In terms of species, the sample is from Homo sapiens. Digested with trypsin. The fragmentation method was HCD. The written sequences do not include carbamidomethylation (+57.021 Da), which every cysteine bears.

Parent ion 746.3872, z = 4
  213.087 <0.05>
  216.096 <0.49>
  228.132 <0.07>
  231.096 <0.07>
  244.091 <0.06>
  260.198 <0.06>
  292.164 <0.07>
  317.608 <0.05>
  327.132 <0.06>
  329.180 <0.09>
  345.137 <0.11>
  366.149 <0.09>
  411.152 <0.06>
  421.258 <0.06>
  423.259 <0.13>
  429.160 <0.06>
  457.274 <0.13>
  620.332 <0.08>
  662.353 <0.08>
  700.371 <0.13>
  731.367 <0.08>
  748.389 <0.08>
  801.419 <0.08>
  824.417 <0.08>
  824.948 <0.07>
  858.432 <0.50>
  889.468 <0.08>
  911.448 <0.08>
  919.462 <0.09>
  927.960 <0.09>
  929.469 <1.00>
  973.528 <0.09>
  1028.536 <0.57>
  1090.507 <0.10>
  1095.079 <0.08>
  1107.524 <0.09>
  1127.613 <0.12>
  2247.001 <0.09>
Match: TNETYGKLEAVQYKTQVVAGTNYYIK as its M+1 isotope (0.90)
Elemental formula: C135H209N33O43
Share of listed intensity explained: 82%
Bond coverage: 12 of 25
From protein: Cystatin-A (CSTA, P01040)
Taxon: Homo sapiens
Precursor neutral mass: 2981.520 Da (M+1 peak)
Order taken from the database: T1-N2, T4-E9, V11-Q16, N22-Y23, I25-K26
Labelled peaks:
  213.087 <0.05> = int. ET-H2O
  216.096 <0.49> = b2
  228.132 <0.07> = int. VQ
  231.096 <0.07> = int. ET
  244.091 <0.06> = int. NE
  260.198 <0.06> = y2
  292.164 <0.07> = int. YK
  317.608 <0.05> = unknown
  327.132 <0.06> = b3-H2O
  329.180 <0.09> = int. TQV
  345.137 <0.11> = b3
  366.149 <0.09> = unknown
  411.152 <0.06> = unknown
  421.258 <0.06> = unknown
  423.259 <0.13> = y3
  429.160 <0.06> = b4-NH3
  457.274 <0.13> = int. KTQV
  620.332 <0.08> = unknown
  662.353 <0.08> = unknown
  700.371 <0.13> = y5
  731.367 <0.08> = unknown
  748.389 <0.08> = unknown
  801.419 <0.08> = y6
  824.417 <0.08> = unknown
  824.948 <0.07> = unknown
  858.432 <0.50> = y7
  889.468 <0.08> = unknown
  911.448 <0.08> = y8-H2O
  919.462 <0.09> = b16-NH3^2
  927.960 <0.09> = b16^2
  929.469 <1.00> = y8
  973.528 <0.09> = y17^2
  1028.536 <0.57> = y9
  1090.507 <0.10> = b10-NH3
  1095.079 <0.08> = unknown
  1107.524 <0.09> = b10
  1127.613 <0.12> = y10
  2247.001 <0.09> = unknown